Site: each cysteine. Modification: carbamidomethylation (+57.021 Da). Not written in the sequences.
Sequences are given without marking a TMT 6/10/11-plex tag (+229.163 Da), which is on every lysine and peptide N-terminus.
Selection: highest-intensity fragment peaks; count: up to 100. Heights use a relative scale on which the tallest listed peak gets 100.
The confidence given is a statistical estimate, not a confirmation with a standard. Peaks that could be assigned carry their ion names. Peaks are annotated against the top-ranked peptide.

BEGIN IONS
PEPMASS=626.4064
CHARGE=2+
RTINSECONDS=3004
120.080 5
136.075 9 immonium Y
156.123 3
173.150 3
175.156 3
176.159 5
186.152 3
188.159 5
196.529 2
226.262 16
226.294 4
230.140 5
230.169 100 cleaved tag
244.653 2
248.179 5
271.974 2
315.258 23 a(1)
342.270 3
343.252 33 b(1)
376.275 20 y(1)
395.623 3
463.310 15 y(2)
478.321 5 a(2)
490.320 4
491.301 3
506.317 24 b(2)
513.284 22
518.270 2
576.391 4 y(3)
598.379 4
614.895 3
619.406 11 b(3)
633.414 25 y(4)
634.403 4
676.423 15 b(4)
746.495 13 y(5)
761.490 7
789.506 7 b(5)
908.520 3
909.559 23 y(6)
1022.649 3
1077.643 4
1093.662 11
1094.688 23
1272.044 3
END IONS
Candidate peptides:
1. IYLGLSK | almost certain
Error: -1.7 ppm
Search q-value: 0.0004
From protein: SWI/SNF-related matrix-associated actin-dependent regulator of chromatin subfamily A member 1 (SMARCA1, P28370)
Observed mass: 1250.798 Da
Order not fixed by the main ion series: none

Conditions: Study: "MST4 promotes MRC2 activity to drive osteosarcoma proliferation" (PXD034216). Sample from Homo sapiens. Sample details: strain: SaOS-2; material: osteosarcoma cells; tmt mix: MST4 overexpression and empty vector control, three replicates each. Digestion was done with trypsin. Measured on Orbitrap Fusion (HCD).